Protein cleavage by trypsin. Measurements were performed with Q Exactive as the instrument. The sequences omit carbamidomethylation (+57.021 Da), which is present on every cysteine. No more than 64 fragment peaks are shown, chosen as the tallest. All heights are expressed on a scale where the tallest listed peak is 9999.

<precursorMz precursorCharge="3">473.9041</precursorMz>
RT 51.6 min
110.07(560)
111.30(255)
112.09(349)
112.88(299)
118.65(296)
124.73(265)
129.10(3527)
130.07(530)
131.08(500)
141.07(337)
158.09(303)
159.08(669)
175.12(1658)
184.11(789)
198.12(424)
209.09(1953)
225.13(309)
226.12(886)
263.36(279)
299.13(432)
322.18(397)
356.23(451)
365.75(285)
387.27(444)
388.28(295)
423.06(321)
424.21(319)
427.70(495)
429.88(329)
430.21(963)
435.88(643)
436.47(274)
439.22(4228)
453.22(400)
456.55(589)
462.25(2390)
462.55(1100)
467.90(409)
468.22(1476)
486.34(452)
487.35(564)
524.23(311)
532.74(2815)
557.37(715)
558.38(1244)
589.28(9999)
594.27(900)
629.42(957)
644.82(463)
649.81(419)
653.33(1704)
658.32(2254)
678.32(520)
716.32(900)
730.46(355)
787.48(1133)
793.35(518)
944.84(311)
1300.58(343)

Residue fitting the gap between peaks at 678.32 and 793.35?
The gap is 115.03, which matches aspartate (D), residue mass 115.03.

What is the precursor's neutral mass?
It is 1418.690 Da, since (m/z − 1.00728) × 3 gives that value.

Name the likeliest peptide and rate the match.
NKIDRDTDWTR - 0.99

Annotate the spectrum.
112.09 (immonium R-17), 158.09 (y1-17), 175.12 (y1), 225.13 (b2-18), 226.12 (b2-17), 356.23 (b3), 462.25 (y3), 467.90 (precursor-18(3+)), 468.22 (precursor-17(3+)), 532.74 (y8(2+)), 589.28 (y9(2+)), 644.82 (y10-17(2+)), 653.33 (y10(2+)), 678.32 (y5), 793.35 (y6)

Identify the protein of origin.
NIPSNAP domain-containing protein (C3747_76g208, A0A2V2WPA4, Trypanosoma cruzi), residues 80 to 90; the same sequence is also encoded elsewhere (other genes: 2).